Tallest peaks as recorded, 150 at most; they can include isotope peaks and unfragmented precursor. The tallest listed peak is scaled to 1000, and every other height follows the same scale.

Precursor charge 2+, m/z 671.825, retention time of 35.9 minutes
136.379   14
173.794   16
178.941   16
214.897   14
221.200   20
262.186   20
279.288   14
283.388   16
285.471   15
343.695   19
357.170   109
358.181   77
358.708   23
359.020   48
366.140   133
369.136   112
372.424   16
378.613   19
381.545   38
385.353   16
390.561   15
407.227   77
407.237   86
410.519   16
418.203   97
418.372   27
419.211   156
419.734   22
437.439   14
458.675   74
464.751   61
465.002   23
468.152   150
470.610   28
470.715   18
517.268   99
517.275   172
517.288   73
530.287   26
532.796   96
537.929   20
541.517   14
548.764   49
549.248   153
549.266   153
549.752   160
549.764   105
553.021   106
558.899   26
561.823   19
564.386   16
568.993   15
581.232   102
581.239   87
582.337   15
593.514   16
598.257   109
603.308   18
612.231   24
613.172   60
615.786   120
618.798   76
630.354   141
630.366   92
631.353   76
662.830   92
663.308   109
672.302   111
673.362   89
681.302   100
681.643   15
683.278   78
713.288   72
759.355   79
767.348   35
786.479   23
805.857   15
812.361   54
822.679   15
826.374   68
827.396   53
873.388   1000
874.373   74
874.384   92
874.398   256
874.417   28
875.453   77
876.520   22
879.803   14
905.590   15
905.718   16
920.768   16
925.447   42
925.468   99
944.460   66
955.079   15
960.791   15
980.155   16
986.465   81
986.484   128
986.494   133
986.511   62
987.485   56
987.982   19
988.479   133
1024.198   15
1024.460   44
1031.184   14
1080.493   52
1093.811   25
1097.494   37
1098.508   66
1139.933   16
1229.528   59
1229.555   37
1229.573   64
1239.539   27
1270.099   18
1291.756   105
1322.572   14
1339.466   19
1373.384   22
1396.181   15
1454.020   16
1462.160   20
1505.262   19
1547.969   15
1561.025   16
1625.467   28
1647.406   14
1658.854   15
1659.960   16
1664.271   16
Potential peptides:
1. LDQIY(+79.97)LVNER [very strong]
Elemental formula: C56H92N15O21P | Share of listed intensity explained: 35% | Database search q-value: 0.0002 | Protein match: E1A-binding protein p400 (EP400, Q96L91) | Position in protein: 1750-1759 | Protein's organism: Homo sapiens | Stretches of unproven order: D2-Q3, N8-R10
Fragment assignments:
| m/z | ion |
|---|---|
| 357.170 | b3 |
| 418.203 | y3 |
| 517.275 | y4 |
| 548.764 | y8-H2O²⁺ |
| 549.248 | y8-NH3²⁺ |
| 549.752 | y8-NH3²⁺ M+1 |
| 598.257 | internal QIY(+79.97)L |
| 630.354 | y5 |
| 631.353 | y5 M+1 |
| 663.308 | p-NH3²⁺ |
| 713.288 | b5 |
| 826.374 | b6 |
| 873.388 | y6 |
| 874.384 | y6 M+1 |
| 874.398 | y6 M+1 |
| 925.447 | b7 |
| 986.465 | y7 |
| 1097.494 | y8-NH3 |
| 1229.555 | y9 |

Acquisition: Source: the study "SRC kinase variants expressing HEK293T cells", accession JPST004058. This one is from Homo sapiens. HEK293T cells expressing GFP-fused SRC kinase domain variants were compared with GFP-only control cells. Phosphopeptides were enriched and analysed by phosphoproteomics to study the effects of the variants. Sample details: strain: HEK293T; material: cell lysate; extract: TiO2 phosphopeptide enrichment. The peptides come from proteins digested with trypsin.